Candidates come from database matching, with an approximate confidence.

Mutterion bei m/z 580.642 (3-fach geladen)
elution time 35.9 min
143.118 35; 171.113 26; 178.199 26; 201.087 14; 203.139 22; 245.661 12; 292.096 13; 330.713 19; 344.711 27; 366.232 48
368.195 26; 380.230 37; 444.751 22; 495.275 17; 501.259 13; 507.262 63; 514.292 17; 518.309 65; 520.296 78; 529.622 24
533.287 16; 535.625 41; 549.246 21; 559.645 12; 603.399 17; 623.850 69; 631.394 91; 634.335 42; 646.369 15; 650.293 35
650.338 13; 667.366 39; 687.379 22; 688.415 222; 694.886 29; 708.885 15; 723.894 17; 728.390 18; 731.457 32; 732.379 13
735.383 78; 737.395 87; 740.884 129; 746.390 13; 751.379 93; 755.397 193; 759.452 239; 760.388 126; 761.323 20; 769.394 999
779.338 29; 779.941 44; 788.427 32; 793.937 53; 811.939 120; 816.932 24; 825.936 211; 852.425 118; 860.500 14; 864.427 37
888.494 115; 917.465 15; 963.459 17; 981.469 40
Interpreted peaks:
143.12 LG-CO internal
171.11 LG internal
201.09 AE internal
203.14 y2
292.10 SM[Oxidation]G internal
344.71 b6++
380.23 b7++
444.75 b8++
495.28 b9++
518.31 b4
603.40 a5
623.85 b11++
631.39 b5
667.37 b12++
687.38 y7-CH4SO
688.42 b6
731.46 a7
740.88 b13++
751.38 y7
759.45 b7
760.39 b14-H2O++
769.39 b14++
788.43 y8-CH4SO
816.93 b15-H2O++
825.94 b15++
852.43 y8
860.50 a8
888.49 b8
917.47 y9-CH4SO
963.46 y9-H2O
981.47 y9
Candidates, best first:
  VRVYLGAETTRSM[Oxidation]GLA | 0.99
PTMs: oxidation on M13
Molecular formula: C74H126N22O24S
Cleavages seen: 11 of 15
Taxon: Physcomitrium patens
Residues whose order the peaks leave open: V1-Y4, T10-R11

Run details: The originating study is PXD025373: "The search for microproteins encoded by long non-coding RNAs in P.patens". This sample is of Physcomitrium patens origin. Peptidomic mass spectrometry of the moss Physcomitrella patens was used to validate translation of small open reading frames predicted in long non-coding RNAs. Undigested sample; no protease applied. Measured on Q Exactive HF (HCD).